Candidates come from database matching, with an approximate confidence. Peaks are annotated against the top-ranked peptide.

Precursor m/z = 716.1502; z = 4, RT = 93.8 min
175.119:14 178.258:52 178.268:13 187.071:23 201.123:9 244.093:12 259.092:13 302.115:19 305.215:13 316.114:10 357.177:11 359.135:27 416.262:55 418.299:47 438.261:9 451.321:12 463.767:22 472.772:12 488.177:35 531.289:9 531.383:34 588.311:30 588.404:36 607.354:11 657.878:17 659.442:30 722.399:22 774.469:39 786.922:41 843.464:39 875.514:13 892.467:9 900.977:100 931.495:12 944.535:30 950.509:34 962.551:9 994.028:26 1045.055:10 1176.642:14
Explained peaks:
175.119	y1
416.262	y4
531.289	y5
588.311	y6
607.354	y12(2+)
657.878	y13(2+)
722.399	y14(2+)
786.922	y15(2+)
843.464	y16(2+)
900.977	y17(2+)
950.509	y18(2+)
994.028	y19(2+)
418.299	b1
531.383	b2
588.404	b3
659.442	b4
774.469	b5
875.514	b6
962.551	b7
1176.642	b9
931.495	b15(2+)
892.467	y17-NH3(2+)
944.535	b7-H2O
187.071	int. AD
201.123	int. LS
244.093	int. GAD
259.092	int. EE
357.177	int. LGAD
305.215	cleaved tag
Proposed peptides:
  (tmtpro)-ILGADTSVDLEETGRVLSIGDGIAR (confidence 90%)
Formula: C116[13C]7H210N32[15N]2O43; Share of listed intensity explained: 77%; Bond coverage: 18 of 24; Species: Mus musculus

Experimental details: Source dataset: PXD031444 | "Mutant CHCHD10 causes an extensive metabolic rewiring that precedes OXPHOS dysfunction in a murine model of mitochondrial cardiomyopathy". Sample from Mus musculus. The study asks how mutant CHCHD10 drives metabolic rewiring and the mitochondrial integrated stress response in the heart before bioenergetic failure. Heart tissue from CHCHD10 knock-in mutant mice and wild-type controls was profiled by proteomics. Recorded for this sample: material: heart. Enzyme: trypsin. The mass spectrometer used was Orbitrap Fusion Lumos, with HCD as the fragmentation method.